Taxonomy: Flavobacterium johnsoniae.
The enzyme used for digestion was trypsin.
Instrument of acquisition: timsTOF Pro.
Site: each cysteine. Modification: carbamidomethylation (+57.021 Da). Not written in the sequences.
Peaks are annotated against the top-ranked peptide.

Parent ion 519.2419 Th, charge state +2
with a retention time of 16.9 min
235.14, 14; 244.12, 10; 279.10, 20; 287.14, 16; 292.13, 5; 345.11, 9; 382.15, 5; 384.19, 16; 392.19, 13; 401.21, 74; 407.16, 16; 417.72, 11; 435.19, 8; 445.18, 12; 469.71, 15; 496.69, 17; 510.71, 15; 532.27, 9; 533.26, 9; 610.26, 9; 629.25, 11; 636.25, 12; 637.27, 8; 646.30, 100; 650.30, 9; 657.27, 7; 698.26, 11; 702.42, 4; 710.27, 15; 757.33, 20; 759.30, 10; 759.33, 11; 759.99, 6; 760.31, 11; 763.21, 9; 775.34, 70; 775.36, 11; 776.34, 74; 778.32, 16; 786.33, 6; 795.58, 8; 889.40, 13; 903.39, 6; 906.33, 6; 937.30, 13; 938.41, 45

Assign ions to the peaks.
646.30 (y5) | 401.21 (y3) | 775.34 (y6) | 938.41 (y7) | 757.33 (y6-18) | 384.19 (y3-17) | 287.14 (y2-17) | 407.16 (int YEN) | 469.71 (y7^2) | 235.14 (a2) | 392.19 (b3) | 637.27 (b5)

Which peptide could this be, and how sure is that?
VYENMPER
Chance of being right: 99%

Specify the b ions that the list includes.
b3 and b5.

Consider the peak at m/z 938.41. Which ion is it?
m/z: 938.41 | Ion: y7 | Description: the last 7 residues (YENMPER), charge 1+